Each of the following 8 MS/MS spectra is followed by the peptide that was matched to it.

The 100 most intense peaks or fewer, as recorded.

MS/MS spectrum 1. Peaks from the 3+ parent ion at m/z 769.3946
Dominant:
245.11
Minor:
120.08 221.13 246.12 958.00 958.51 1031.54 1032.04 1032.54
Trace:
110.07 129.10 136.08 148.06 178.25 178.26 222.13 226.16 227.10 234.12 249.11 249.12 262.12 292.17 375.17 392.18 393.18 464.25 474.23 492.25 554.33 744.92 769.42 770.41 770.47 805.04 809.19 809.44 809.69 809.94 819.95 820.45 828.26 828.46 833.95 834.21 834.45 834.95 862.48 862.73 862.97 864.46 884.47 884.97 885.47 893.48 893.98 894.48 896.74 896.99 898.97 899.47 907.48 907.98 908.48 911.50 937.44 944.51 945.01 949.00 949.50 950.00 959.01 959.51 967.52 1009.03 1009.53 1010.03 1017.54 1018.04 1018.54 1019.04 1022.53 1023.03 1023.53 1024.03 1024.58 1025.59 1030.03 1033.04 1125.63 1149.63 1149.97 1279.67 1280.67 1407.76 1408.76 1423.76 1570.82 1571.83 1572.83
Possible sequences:
1. TFSGVYKKLTGKDVNFEFPE [99%]
Peak identities:
120.08  Imm-F
136.08  Imm-Y
148.06  y1
221.13  a2
222.13  a2 iso1
227.10  y2-H2O
234.12  internal-NF-CO
245.11  y2
246.12  y2 iso1
249.12  b2
262.12  internal-NF
292.17  internal-YK
375.17  b4-H2O
392.18  y3
393.18  y3 iso1
464.25  a5
474.23  b5-H2O
492.25  b5
819.95  b15++
820.45  b15++ iso1
884.47  b16-H2O++
884.97  b16-NH3++
885.47  b16-NH3++ iso1
893.48  b16++
893.98  b16++ iso1
894.48  b16++ iso2
898.97  y15-H2O++
899.47  y15-H2O++ iso1
911.50  b8
949.00  b17-H2O++
949.50  b17-H2O++ iso1
950.00  b17-H2O++ iso2
958.00  b17++
958.51  b17++ iso1
959.01  b17++ iso2
959.51  b17++ iso3
1022.53  b18-H2O++
1023.03  b18-NH3++
1023.53  b18-NH3++ iso1
1024.03  b18-NH3++ iso2
1024.58  b9
1025.59  b9 iso1
1031.54  b18++
1032.04  b18++ iso1
1032.54  b18++ iso2
1033.04  b18++ iso3
1125.63  b10
1407.76  b13-H2O
1408.76  b13-H2O iso1

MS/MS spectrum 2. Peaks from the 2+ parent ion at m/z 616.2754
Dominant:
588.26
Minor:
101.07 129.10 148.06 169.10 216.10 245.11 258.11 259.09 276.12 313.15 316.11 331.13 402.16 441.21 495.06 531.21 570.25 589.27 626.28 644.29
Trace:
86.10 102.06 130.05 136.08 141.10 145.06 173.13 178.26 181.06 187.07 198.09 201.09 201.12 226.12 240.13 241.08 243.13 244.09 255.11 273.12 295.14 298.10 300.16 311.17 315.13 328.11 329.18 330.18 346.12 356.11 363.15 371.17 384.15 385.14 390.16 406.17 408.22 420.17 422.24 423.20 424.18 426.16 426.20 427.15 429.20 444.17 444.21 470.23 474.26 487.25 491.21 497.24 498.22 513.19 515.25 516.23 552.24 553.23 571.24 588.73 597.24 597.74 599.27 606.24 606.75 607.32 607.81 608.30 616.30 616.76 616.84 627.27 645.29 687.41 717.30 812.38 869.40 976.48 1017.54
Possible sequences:
1. LSQDAEPAGSQE [99%]
Peak identities:
86.10  Imm-L/I
101.07  Imm-Q
102.06  Imm-E
130.05  y1-H2O
141.10  internal-PA-CO
145.06  internal-GS
148.06  y1
169.10  internal-PA
173.13  a2
187.07  internal-DA
198.09  internal-SQ-H2O
201.09  internal-AE
201.12  b2
216.10  internal-SQ
226.12  internal-PAG
244.09  internal-QD
255.11  internal-GSQ-H2O
258.11  y2-H2O
259.09  y2-NH3
273.12  internal-GSQ
276.12  y2
298.10  internal-DAE-H2O
311.17  b3-H2O
313.15  internal-PAGS
315.13  internal-QDA
316.11  internal-DAE
329.18  b3
331.13  internal-SQD
346.12  y3-NH3
363.15  y3
402.16  y4-H2O
420.17  y4
426.20  b4-H2O
441.21  internal-PAGSQ
444.17  internal-QDAE
444.21  b4
487.25  a5
491.21  y5
497.24  b5-H2O
498.22  b5-NH3
515.25  b5
570.25  y6-H2O
571.24  y6-NH3
588.26  y6
589.27  y6 iso1
616.30  a6
626.28  b6-H2O
644.29  b6
645.29  b6 iso1
717.30  y7
812.38  b8
869.40  b9

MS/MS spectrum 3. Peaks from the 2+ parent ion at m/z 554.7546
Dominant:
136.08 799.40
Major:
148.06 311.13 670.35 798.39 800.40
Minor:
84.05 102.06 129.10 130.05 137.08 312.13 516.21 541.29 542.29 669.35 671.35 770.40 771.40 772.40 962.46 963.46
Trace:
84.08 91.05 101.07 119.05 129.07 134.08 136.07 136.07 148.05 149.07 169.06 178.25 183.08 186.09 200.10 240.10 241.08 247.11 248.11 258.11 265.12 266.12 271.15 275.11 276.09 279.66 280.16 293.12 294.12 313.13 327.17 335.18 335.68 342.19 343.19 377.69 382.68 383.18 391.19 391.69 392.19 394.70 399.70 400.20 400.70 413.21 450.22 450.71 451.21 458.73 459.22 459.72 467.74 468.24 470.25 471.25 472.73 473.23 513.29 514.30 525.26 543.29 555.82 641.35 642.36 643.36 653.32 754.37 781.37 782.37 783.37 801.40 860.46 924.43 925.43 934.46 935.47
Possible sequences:
1. GQRQAQEYE [99%]
Peak identities:
84.05  Imm-E-H2O
101.07  Imm-Q
102.06  Imm-E
130.05  y1-H2O
136.08  Imm-Y
137.08  Imm-Y iso1
148.06  y1
149.07  y1 iso1
169.06  b2-NH3
186.09  b2
271.15  b5++
293.12  y2-H2O
311.13  y2
335.18  b6++
342.19  b3
399.70  b7++
470.25  b4
513.29  a5
541.29  b5
641.35  a6
669.35  b6
770.40  a7
781.37  b7-NH3
798.39  b7

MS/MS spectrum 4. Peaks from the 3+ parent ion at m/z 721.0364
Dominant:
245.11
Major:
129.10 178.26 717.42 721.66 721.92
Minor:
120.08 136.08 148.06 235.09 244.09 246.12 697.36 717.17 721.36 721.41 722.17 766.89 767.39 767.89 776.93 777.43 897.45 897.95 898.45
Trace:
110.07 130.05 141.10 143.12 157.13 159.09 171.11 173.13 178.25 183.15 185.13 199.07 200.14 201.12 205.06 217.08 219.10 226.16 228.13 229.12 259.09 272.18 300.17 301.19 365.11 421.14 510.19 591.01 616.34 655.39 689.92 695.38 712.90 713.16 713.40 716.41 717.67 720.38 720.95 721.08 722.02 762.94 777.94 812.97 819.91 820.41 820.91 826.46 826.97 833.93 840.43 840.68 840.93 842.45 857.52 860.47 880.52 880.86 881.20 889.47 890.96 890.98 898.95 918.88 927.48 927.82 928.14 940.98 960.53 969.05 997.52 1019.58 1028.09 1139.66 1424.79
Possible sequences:
1. LWKDVDRIIGLDQVAGM(ox)SE [90%]
Peak identities:
130.05  y1-H2O
148.06  y1
159.09  Imm-W
217.08  y2-H2O
235.09  y2
272.18  a2
300.17  b2
421.14  y4-H2O
510.19  y5
655.39  b11++
712.90  b12++
713.40  b12++ iso1
776.93  b13++
777.43  b13++ iso1
777.94  b13++ iso2
826.46  b14++
826.97  b14++ iso1
1139.66  b9
1424.79  b12

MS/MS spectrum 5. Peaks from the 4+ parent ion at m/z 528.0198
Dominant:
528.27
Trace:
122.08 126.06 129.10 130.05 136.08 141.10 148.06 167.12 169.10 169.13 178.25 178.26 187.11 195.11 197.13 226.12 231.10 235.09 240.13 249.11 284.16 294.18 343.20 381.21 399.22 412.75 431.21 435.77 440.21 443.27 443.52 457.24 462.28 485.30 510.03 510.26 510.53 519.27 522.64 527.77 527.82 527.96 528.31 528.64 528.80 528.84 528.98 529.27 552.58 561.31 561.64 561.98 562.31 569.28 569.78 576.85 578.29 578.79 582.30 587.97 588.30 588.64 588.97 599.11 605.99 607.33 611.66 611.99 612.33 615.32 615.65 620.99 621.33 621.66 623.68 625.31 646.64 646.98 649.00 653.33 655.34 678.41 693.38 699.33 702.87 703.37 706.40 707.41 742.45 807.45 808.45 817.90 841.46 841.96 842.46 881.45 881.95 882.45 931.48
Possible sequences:
1. KDVNPGGKEETPGQRPAVTE [90%]
Peak identities:
130.05  y1-H2O
148.06  y1
226.12  b2-H2O
231.10  y2-H2O
249.11  y2
343.20  b3
440.21  b4-NH3
457.24  b4
519.27  y15+++
569.28  b11-H2O++
569.78  b11-H2O++ iso1
578.29  b11++
578.79  b11++ iso1
587.97  b17+++
588.30  b17+++ iso1
588.64  b17+++ iso2
588.97  b17+++ iso3
607.33  internal-PGQRPA
620.99  b18+++
621.33  b18+++ iso1
621.66  b18+++ iso2
881.45  b17++
881.95  b17++ iso1
882.45  b17++ iso2

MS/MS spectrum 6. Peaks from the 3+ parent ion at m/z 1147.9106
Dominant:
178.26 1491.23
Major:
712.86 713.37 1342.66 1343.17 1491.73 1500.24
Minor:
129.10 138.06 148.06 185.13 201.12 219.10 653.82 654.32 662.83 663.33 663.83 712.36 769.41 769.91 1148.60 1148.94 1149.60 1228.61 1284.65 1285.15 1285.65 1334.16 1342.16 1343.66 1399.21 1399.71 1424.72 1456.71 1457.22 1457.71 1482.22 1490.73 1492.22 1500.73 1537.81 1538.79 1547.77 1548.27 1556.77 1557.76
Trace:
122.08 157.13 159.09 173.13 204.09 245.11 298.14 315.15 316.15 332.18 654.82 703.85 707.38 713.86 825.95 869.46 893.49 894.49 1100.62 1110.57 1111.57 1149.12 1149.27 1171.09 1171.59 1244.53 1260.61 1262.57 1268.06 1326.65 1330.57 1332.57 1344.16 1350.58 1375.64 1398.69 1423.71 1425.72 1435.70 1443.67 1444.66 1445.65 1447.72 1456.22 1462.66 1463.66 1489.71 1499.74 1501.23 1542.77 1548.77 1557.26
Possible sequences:
1. ISQIHQSVTDTNVILSMDNSRNLDLDSIIAE [90%]
Peak identities:
148.06  y1
173.13  a2
201.12  b2
219.10  y2
298.14  internal-VTD-H2O
316.15  internal-VTD
332.18  y3
653.82  b12-H2O++
654.32  b12-H2O++ iso1
654.82  b12-H2O++ iso2
662.83  b12++
663.33  b12++ iso1
663.83  b12++ iso2
703.85  b13-NH3++
707.38  b6
712.36  b13++
712.86  b13++ iso1
713.37  b13++ iso2
713.86  b13++ iso3
893.49  b8
894.49  b8 iso1
1423.71  b13
1424.72  b13 iso1
1425.72  b13 iso2
1490.73  b27-NH3++
1491.23  b27-NH3++ iso1
1491.73  b27-NH3++ iso2
1492.22  b27-NH3++ iso3

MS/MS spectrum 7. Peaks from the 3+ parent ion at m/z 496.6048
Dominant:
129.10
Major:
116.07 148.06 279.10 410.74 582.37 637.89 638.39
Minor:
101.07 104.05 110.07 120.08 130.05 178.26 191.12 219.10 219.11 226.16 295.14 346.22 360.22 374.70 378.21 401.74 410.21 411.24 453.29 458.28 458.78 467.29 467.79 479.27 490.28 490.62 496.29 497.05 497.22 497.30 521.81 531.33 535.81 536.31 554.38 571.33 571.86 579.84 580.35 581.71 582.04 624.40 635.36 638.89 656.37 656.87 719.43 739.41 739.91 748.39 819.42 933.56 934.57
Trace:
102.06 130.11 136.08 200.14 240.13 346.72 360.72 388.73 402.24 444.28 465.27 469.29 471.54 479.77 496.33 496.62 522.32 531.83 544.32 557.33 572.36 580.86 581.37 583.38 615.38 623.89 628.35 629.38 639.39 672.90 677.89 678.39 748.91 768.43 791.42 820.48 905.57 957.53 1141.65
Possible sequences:
1. KVATRGLC(cam)AIAQAE [90%]
Peak identities:
101.07  Imm-Q
102.06  Imm-E
130.05  y1-H2O
148.06  y1
219.10  y2
479.27  b9++
479.77  b9++ iso1
535.81  b10++
536.31  b10++ iso1
571.33  b11++
635.36  b12++
957.53  b9
1141.65  b11

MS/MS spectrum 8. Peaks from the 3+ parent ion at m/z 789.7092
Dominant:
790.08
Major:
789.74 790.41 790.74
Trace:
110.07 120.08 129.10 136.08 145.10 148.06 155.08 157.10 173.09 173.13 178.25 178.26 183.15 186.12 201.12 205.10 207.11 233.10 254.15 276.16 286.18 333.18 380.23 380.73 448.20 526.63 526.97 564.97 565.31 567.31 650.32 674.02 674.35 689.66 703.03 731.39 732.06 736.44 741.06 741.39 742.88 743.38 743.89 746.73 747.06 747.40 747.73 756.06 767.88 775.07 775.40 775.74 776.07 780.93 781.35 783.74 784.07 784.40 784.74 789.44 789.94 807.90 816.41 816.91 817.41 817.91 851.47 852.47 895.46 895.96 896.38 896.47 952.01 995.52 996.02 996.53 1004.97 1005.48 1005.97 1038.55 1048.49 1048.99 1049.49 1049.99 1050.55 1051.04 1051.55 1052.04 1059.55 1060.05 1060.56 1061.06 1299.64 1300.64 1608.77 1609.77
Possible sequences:
1. ATVSFDDPPSAKAAIDWFDGKE [99%]
Peak identities:
120.08  Imm-F
145.10  a2
148.06  y1
155.08  b2-H2O
173.09  b2
254.15  b3-H2O
276.16  y2
333.18  y3
448.20  y4
767.88  y14++
781.35  y6
816.41  y15++
816.91  y15++ iso1
817.41  y15++ iso2
817.91  y15++ iso3
896.38  y7
1004.97  y18++
1005.48  y18++ iso1
1005.97  y18++ iso2
1048.49  y19++
1048.99  y19++ iso1
1049.49  y19++ iso2
1049.99  y19++ iso3

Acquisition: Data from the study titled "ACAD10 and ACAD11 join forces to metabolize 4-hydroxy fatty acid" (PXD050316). Organism: Homo sapiens. The study examines how ACAD10 and ACAD11 metabolize 4-hydroxy fatty acids and how ACAD10 is internally cleaved during maturation. This dataset contains proteomic analysis of HA-tagged ACAD10 pulled down from HepG2 cells, used to map the internal cleavage site of ACAD10 by searching with trypsin or GluC (semi-specific) digestion settings. The sample: material: cell lysate affinity pull-down; extract: anti-HA pull-down. Digestion was done with Glu-C. Mass spectrometer Orbitrap Fusion Lumos, fragmentation HCD.